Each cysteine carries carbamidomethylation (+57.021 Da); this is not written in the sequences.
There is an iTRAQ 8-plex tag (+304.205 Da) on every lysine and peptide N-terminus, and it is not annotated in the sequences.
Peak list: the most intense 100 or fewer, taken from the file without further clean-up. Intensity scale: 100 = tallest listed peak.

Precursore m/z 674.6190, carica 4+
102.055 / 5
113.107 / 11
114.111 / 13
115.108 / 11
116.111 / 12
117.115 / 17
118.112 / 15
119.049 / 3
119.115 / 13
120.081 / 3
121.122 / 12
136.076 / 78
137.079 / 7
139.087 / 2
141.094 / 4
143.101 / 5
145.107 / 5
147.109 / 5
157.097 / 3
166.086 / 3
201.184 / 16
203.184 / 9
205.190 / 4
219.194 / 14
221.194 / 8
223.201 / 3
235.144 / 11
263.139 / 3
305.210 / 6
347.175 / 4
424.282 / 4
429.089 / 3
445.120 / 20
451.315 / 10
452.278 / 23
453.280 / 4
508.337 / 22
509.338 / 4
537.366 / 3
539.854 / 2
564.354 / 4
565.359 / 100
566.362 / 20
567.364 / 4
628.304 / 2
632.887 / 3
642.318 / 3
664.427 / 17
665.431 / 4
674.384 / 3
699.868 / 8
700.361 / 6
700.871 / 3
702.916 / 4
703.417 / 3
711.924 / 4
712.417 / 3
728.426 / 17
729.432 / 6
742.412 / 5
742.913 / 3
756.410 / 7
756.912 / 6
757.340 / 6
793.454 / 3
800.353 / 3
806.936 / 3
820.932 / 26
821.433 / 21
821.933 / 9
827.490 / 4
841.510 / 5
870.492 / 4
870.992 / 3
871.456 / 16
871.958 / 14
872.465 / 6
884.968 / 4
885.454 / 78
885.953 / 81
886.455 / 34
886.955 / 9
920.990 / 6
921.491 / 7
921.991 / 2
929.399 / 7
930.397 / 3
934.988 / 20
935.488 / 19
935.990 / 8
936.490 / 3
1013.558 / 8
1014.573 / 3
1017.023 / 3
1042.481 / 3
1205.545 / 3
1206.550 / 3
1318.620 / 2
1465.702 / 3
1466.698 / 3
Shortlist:
- FLYLGDDRNIEEVYVGGK (high, 99%)
Molecular formula: C109[13C]14H191N29[15N]2O36 | Theoretical neutral mass: 2694.4478 Da | Precursor mass error: -0.4 ppm | Matched intensity: 76% | Bonds covered: 13 of 17 | Source protein: Guanine deaminase (Gda, Q9WTT6) | Order taken from the database: G5-D6, D7-N9, V15-G16
Peak labels:
immonium E	102.055
reporter	113.107
reporter	114.111
reporter	115.108
reporter	116.111
reporter	117.115
reporter	118.112
reporter	119.115
reporter	121.122
immonium Y	136.076
immonium Y+i	137.079
int(VG)	157.097
int(VY-CO)	235.144
int(VY)	263.139
tag ion	305.210
a1	424.282
y1	451.315
b1	452.278
b1+i	453.280
y2	508.337
y2+i	509.338
a2	537.366
b2	565.359
b2+i	566.362
b2+2i	567.364
y4	664.427
y4+i	665.431
b9^2	699.868
b9^2+i	700.361
b9^2+2i	700.871
b3	728.426
b3+i	729.432
b10^2	756.410
b10^2+i	756.912
b11^2	820.932
b11^2+i	821.433
b11^2+2i	821.933
y5	827.490
b4	841.510
b12^2	885.454
b12^2+i	885.953
b12^2+2i	886.455
b12^2+3i	886.955
b13^2	934.988
b13^2+i	935.488
b13^2+2i	935.990
b13^2+3i	936.490
b6	1013.558
b6+i	1014.573

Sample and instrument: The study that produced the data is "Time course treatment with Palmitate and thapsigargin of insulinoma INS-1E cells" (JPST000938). Sample organism: Rattus rattus. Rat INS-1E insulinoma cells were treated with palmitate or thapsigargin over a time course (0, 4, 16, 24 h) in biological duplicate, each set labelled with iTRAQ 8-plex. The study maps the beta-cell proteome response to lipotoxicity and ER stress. Experimental condition: material: INS-1E insulinoma cells; strain: INS-1E. Digest: trypsin. Run on LTQ Orbitrap Velos, fragmented with HCD.